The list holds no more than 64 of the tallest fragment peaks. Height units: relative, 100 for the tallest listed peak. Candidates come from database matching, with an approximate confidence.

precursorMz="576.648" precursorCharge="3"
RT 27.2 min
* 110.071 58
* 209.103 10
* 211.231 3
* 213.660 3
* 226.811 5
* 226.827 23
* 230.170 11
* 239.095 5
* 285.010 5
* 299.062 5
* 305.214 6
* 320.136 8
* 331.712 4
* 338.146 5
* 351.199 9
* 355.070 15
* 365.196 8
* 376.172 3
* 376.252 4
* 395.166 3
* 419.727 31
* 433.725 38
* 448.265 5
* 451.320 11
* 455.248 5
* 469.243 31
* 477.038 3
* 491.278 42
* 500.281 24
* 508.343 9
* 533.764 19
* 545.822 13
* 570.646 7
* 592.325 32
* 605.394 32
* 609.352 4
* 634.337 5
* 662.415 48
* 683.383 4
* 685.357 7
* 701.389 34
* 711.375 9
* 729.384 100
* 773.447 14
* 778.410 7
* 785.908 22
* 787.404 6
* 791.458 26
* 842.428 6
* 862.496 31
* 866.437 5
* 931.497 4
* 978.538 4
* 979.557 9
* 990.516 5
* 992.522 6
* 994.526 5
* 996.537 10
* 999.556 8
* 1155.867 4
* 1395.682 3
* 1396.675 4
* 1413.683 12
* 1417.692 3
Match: [+304.2071]-ADTHHAQ[+0.9840]GPGK[+304.2071]
Est. probability: 99%
Chemical formula: C62[13C]14H120N18[15N]4O23
Calculated mass: 1726.9248 Da
Share of listed intensity explained: 68%
Order not shown by the fragments: none
Explained peaks: 729.384 [b4+], 110.071 [immonium H], 662.415 [y4+], 491.278 [b2+], 433.725 [b5++], 701.389 [a4+], 592.325 [b3+], 605.394 [y3+], 469.243 [b6++], 862.496 [y6+], 791.458 [y5+], 500.281 [y7++], 533.764 [b7++], 451.320 [y1+], 209.103 [internal HA], 508.343 [y2+], 711.375 [b4-H2O+], 365.196 [b4++], 999.556 [y7+], 570.646 [parent-H2O+++], 305.214 [intact tag], 338.146 [internal HAQ[+0.9840]], 866.437 [b5+], 331.712 [y4++], 376.252 [b1+], 395.166 [internal HAQ[+0.9840]G], 376.172 [internal THH]

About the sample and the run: Digestion of the proteins employed trypsin. For these measurements the instrument was Orbitrap Fusion Lumos.